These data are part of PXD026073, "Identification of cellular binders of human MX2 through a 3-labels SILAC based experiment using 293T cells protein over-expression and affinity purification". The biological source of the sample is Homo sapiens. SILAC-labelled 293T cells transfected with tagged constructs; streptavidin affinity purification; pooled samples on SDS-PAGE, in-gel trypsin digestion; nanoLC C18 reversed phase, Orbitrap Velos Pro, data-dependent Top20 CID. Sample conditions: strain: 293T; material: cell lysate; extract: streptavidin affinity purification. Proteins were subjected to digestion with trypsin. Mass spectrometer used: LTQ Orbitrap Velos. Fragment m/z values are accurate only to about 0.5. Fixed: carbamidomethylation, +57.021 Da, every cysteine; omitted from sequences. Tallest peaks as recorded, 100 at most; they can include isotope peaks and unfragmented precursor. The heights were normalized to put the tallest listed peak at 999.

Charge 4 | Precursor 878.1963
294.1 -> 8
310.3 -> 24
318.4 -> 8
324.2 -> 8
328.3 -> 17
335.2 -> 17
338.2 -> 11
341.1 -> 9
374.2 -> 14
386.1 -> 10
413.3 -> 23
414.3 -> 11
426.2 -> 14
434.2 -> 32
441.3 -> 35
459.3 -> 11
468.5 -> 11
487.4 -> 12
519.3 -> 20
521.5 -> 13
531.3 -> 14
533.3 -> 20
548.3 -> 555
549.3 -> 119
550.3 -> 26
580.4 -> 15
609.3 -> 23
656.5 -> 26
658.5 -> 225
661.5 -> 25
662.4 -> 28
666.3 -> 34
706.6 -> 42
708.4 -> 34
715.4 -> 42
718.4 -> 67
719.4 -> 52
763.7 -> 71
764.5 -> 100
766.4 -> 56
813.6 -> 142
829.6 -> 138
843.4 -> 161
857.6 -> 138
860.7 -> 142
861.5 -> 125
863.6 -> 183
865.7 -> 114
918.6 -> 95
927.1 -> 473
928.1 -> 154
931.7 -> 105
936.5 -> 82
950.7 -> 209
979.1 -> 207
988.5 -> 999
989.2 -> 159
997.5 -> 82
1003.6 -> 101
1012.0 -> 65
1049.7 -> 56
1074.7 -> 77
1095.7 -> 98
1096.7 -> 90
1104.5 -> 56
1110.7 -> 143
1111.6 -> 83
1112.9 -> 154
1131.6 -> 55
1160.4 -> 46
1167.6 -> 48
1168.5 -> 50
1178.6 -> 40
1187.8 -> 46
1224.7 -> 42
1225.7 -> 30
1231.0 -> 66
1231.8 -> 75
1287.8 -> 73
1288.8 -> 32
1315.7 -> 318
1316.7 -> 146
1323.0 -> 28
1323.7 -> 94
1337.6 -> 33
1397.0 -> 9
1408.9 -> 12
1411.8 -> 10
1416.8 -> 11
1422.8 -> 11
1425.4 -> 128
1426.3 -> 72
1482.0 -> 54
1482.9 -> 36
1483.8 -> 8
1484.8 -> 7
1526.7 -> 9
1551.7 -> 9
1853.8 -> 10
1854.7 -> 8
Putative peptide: LQVEHPCTEM[+15.9949]VADVNLPAAQLQIAM[+15.9949]GIPLYR
Confidence in the match: high
Chemical formula: C153H249N41O47S3
Mass error: +1.3 ppm
Cleavages seen: 10 of 30
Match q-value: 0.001
From protein: Acetyl-CoA carboxylase 1 (ACACA, Q13085)
Residues: 442-472
Protein's organism: Homo sapiens
Fragment annotation: y3-NH3 at 434.2 | y4 at 548.3 | y4+i at 549.3 | y5 at 661.5 | b12²⁺ at 706.6 | y6 at 718.4 | b14²⁺ at 813.6 | y15²⁺ at 829.6 | y7 at 865.7 | b16²⁺ at 927.1 | y8 at 936.5 | y9 at 1049.7 | b20²⁺ at 1110.7 | b22²⁺ at 1231.0 | b23²⁺ at 1287.8 | b26²⁺ at 1425.4 | b27²⁺ at 1482.0